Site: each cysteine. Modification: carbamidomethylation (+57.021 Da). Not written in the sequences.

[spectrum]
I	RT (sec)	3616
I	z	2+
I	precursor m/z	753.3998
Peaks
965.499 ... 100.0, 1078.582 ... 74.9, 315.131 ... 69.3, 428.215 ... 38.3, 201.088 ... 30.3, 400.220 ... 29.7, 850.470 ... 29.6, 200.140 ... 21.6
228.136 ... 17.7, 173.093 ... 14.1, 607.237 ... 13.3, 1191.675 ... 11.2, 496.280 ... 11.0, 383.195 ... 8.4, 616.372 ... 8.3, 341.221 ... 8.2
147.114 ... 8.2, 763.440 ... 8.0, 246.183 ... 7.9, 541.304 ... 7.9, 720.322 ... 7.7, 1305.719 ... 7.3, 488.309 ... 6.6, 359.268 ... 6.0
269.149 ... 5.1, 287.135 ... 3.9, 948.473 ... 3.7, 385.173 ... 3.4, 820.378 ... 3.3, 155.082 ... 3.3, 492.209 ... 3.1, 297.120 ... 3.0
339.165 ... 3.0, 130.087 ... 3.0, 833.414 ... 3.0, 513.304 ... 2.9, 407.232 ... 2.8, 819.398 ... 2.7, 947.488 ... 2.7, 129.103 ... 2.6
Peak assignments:
ion	m/z
y1 +K	147.114
y2 +V	246.183
y3 +I	359.268
y4 +E	488.309
y5 +Q	616.372
y6 +F	763.440
y7 +S	850.470
y8 +D	965.499
y9 +I	1078.582
y10 +L	1191.675
y11 +N	1305.719
b2 +AE	201.088
b3 +N	315.131
b4 +L	428.215
b5 +I	541.304
y1-H2O	129.103
y1-NH3	130.087
y8-H2O	947.488
y8-NH3	948.473
b3-H2O	297.120
a2	173.093
a3	287.135
a4	400.220
a5	513.304
NL-CO internal	200.140
NL internal	228.136
NLI internal	341.221
SFQE internal	492.209
What it could be:
- AENLIDSFQEIVK (prob. 0.99)
Formula: C67H108N16O23; Error: +5.1 ppm; Explained intensity: 89%; Protein: Progonadoliberin-1 (GNRH1, P01148); Location: 38-50; Protein's organism: Homo sapiens; Precursor neutral mass: 1504.785 Da

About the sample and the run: Organism of origin: Homo sapiens. Dissociation method: HCD.